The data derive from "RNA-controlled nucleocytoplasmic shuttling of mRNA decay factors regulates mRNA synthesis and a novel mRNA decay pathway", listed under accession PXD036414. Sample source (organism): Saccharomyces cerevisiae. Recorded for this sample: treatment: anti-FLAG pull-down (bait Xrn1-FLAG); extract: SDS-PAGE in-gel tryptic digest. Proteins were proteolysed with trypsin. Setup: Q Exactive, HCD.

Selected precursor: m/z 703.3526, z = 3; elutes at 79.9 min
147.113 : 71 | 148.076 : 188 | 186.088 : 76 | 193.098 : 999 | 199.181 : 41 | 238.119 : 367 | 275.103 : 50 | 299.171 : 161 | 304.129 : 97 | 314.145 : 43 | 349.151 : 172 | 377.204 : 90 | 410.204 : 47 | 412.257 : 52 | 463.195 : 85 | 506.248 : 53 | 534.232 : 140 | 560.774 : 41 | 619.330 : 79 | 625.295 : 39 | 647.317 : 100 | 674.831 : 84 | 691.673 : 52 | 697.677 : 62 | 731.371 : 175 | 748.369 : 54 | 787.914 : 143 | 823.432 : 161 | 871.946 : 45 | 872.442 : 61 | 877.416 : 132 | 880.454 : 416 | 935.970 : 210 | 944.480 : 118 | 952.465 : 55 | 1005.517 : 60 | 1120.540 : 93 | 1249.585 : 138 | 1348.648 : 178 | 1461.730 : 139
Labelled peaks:
147.113  y1 +K
377.204  y3 +TE
506.248  y4 +E
619.330  y5 +L
748.369  y6 +E
877.416  y7 +E
1005.517  y8 +K
1120.540  y9 +D
560.774  y9(2+)
1249.585  y10 +E
625.295  y10(2+)
1348.648  y11 +V
674.831  y11(2+)
1461.730  y12 +I
731.371  y12(2+)
787.914  y13(2+) +I
823.432  y14(2+) +A
880.454  y15(2+) +N
944.480  y16(2+) +Q
349.151  b2 +(+57.02)-YQ
463.195  b3 +N
534.232  b4 +A
647.317  b5 +I
871.946  y15-17(2+)
935.970  y16-17(2+)
193.098  a1
697.677  precursor-17(3+)
186.088  int(NA)
299.171  int(NAI)
314.145  int(QNA)
412.257  int(NAII)
872.442  y15-17(2+)+i
Best candidate: (+57.02)-YQNAIIVEDKEELETEK
Probability correct: 80%
Other contenders: something else (20%)
Measured neutral mass: 2107.036 Da